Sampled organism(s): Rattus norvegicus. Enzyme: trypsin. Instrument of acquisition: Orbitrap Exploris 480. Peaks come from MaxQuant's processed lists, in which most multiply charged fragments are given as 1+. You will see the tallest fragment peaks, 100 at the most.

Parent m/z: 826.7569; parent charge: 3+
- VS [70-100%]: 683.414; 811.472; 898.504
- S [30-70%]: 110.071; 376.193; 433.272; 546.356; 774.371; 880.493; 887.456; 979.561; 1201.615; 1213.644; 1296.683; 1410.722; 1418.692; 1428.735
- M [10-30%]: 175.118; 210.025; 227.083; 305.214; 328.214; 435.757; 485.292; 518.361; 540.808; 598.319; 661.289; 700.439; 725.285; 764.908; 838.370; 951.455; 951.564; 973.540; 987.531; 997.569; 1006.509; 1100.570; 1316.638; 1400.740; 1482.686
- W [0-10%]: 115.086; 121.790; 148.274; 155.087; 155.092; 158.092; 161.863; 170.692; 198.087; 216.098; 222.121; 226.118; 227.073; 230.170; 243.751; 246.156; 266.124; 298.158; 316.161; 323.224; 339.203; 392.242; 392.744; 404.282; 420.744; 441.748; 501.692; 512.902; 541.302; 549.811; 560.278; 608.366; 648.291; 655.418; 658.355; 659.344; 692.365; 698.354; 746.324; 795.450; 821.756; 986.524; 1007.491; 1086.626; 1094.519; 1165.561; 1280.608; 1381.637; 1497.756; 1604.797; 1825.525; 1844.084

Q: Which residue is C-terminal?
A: R, arginine.

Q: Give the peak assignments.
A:
| m/z | ion |
|---|---|
| 898.504 | b5 |
| 683.414 | b3 |
| 811.472 | b4 |
| 110.071 | imm. H |
| 546.356 | b2 |
| 880.493 | b5-H2O |
| 887.456 | y8-CH4SO |
| 1410.722 | b10-H2O |
| 1428.735 | b10 |
| 433.272 | b1 |
| 774.371 | y7-CH4SO |
| 1213.644 | b8 |
| 1296.683 | b9-H2O |
| 376.193 | y3 |
| 979.561 | b6-H2O |
| 1201.615 | y11-CH4SO |
| 661.289 | y6-CH4SO |
| 997.569 | b6 |
| 725.285 | y6 |
| 540.808 | b7-H2O 2+ |
| 951.455 | y8 |
| 838.370 | y7 |
| 1100.570 | y10-CH4SO |
| 175.118 | y1 |
| 1316.638 | y12-CH4SO |
| 518.361 | a2 |
| 1400.740 | a10 |
| 305.214 | whole tag |
| 598.319 | b8-H2O 2+ |
| 266.124 | HQ internal |
| 158.092 | y1-NH3 |
| 541.302 | b7-NH3 2+ |
| 216.098 | QS internal |
| 986.524 | y9-CH4SO |
| 198.087 | QS-H2O internal |
| 655.418 | a3 |
| 549.811 | b7 2+ |

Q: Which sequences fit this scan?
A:
#1 [+304.2071]-QIHQSVTDTNVILSM[+15.9949]DNSR (prob. 99%)